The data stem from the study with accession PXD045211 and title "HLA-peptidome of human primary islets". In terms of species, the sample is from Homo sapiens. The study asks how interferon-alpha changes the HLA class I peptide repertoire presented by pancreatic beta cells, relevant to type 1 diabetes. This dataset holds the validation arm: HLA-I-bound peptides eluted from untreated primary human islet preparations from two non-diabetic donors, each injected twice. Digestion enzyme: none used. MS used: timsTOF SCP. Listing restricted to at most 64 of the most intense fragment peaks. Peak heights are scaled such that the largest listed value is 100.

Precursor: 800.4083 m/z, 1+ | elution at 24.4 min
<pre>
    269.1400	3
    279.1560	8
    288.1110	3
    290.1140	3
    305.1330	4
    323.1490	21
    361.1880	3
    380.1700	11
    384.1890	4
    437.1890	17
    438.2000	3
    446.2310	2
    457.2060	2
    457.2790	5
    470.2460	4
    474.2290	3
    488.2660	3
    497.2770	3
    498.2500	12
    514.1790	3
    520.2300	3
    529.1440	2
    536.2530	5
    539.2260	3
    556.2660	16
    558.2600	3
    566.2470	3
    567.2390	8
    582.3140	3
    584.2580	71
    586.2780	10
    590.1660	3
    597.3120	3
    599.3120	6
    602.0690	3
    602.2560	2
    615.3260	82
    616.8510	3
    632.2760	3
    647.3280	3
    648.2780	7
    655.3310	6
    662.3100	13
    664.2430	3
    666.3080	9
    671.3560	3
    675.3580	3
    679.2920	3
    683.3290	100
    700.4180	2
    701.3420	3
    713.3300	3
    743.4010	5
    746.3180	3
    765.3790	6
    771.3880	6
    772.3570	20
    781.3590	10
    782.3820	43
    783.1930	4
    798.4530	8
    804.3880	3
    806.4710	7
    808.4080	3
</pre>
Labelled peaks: 615.3260 y6; 743.4010 y7; 323.1490 b3; 380.1700 b4; 437.1890 b5; 584.2580 b6; 683.3290 b7; 566.2470 b6-H2O; 567.2390 b6-NH3; 666.3080 b7-NH3; 556.2660 a6; 655.3310 a7; 782.3820 precursor-H2O; 361.1880 int. GGFV; 438.2000 b5 isotope
Suggested sequence: GQHGGFVV
Assignment confidence: 99%
Could also be: n/a
Modifications: none; Formula: C36H53N11O10; Monoisotopic mass: 799.3977 Da; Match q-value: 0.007; Species: Homo sapiens; Measured neutral mass: 799.401 Da